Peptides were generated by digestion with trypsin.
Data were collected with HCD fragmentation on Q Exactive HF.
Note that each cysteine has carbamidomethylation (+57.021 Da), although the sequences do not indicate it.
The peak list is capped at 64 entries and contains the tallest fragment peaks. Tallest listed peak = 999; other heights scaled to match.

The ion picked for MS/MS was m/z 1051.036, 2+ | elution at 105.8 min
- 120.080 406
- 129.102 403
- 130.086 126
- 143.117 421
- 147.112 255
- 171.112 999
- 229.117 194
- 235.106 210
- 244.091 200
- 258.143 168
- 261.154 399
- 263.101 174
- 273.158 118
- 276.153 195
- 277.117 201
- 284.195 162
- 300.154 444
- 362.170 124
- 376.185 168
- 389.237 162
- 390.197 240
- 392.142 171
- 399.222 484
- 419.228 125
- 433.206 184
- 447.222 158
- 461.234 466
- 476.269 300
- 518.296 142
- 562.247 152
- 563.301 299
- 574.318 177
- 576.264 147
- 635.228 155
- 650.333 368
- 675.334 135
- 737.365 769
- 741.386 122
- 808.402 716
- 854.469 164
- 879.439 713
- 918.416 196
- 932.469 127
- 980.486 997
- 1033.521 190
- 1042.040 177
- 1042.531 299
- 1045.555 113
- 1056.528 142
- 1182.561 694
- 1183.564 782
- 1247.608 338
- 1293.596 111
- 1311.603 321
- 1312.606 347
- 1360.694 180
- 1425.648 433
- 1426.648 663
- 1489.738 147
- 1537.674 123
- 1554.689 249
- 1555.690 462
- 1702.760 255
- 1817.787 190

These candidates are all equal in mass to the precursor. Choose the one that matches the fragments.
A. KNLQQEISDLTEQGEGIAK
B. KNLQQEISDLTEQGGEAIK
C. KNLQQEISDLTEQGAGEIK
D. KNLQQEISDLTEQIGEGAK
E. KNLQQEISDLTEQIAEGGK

The peptide is KNLQQEISDLTEQIAEGGK (E). Matched b and y ions stand at 10 for A, 10 for B, 11 for C, 11 for D and 13 for E.

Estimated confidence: firm
Marked peaks:
461.234 → y5
129.102 → y1-H2O
261.154 → y3
1247.608 → y12
1042.531 → p-NH3^2+
147.112 → y1
390.197 → y4
1360.694 → y13
574.318 → y6
1042.040 → p-H2O^2+
854.469 → b7
1489.738 → y14
1056.528 → b9
932.469 → y9
130.086 → y1-NH3
741.386 → b6
1045.555 → y10